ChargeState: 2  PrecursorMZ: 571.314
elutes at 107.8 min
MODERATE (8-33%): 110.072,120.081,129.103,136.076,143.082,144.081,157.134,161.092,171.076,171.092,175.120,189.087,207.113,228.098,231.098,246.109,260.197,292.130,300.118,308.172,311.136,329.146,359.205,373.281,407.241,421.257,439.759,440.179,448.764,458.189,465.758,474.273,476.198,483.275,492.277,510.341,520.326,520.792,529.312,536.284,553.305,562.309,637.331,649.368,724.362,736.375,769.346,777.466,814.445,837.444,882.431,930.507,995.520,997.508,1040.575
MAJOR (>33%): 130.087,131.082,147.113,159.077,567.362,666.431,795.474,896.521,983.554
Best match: TGSTEVGHLIK
Assignment confidence: 99%
Modifications: none
Chemical formula: C49H84N14O17
Monoisotopic mass: 1140.6139 Da
Matched intensity: 75%
Backbone bonds with an ion: 10 of 10
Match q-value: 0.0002
Protein match: aldehyde dehydrogenase (NAD(+)) (ALDH2, A0A8V1ABW8)
Location: 329-339
Species: Gallus gallus
Neutral mass: 1140.613 Da
Peptide ends: one end was not made by the enzyme
Ion assignments:
110.072 → immonium H
129.103 → y1-H2O
130.087 → y1-NH3
131.082 → a2
147.113 → y1
159.077 → b2
161.092 → int. ST-CO
171.076 → int. ST-H2O
189.087 → int. ST
228.098 → b3-H2O
231.098 → int. TE
246.109 → b3
260.197 → y2
308.172 → int. GHL
329.146 → b4-H2O
373.281 → y3
407.241 → int. VGHL
421.257 → int. GHLI
439.759 → y8-H2O(2+)
448.764 → y8(2+)
458.189 → b5-H2O
476.198 → b5
483.275 → y9-H2O(2+)
492.277 → y9(2+)
510.341 → y4
520.792 → y10(2+)
562.309 → p-H2O(2+)
567.362 → y5
666.431 → y6
769.346 → b8
777.466 → y7-H2O
795.474 → y7
882.431 → b9
896.521 → y8
983.554 → y9
995.520 → b10
1040.575 → y10

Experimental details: Conditions of this sample: organism: Gallus gallus; fraction: high-pH fraction 7. The peptides come from proteins digested with trypsin. Recorded with HCD fragmentation (instrument: Q Exactive).